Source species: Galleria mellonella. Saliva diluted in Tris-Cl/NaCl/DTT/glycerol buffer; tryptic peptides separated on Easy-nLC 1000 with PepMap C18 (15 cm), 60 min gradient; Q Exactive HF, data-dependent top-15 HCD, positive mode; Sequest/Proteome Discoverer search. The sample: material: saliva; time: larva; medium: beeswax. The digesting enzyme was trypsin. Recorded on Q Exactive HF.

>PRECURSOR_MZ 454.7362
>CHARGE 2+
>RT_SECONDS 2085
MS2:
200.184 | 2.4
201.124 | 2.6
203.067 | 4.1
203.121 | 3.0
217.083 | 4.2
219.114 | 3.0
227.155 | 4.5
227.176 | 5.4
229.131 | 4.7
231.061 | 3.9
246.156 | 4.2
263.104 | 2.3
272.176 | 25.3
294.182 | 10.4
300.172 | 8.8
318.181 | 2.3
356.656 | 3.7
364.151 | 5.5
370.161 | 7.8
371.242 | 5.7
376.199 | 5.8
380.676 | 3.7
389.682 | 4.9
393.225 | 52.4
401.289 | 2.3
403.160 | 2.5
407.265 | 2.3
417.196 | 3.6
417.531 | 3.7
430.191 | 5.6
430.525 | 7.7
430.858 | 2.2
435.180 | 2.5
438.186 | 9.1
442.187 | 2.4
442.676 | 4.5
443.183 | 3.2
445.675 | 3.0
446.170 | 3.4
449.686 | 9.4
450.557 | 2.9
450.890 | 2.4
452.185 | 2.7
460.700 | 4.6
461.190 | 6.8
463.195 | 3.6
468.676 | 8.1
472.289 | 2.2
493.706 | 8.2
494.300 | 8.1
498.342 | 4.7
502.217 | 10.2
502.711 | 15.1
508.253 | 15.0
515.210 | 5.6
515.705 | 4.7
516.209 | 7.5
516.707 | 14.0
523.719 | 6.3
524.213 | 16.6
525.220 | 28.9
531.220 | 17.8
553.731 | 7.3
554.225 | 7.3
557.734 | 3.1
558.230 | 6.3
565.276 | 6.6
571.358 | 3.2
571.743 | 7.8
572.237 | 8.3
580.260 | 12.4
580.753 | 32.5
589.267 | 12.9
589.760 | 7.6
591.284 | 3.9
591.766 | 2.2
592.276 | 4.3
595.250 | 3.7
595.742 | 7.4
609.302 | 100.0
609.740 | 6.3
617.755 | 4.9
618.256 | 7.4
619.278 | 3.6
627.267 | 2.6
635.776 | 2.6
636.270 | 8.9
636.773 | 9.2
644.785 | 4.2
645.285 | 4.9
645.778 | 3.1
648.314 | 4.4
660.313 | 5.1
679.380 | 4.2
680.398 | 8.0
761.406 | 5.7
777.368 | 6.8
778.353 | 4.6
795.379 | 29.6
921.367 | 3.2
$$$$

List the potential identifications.
LWTDFAR (0.99)

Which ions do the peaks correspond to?
229.131 -> y2-NH3; 246.156 -> y2; 272.176 -> a2; 300.172 -> b2; 364.151 -> TDF internal; 376.199 -> y3-NH3; 389.682 -> y6-NH3 2+; 393.225 -> y3; 403.160 -> WTD internal; 508.253 -> y4; 591.284 -> y5-H2O; 592.276 -> y5-NH3; 609.302 -> y5; 777.368 -> y6-H2O; 778.353 -> y6-NH3; 795.379 -> y6

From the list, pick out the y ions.
y2, y3, y4, y5 and y6.

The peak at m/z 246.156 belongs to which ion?
The ion y2 gives the peak at m/z 246.156; it corresponds to the last 2 residues (AR), charge 1+.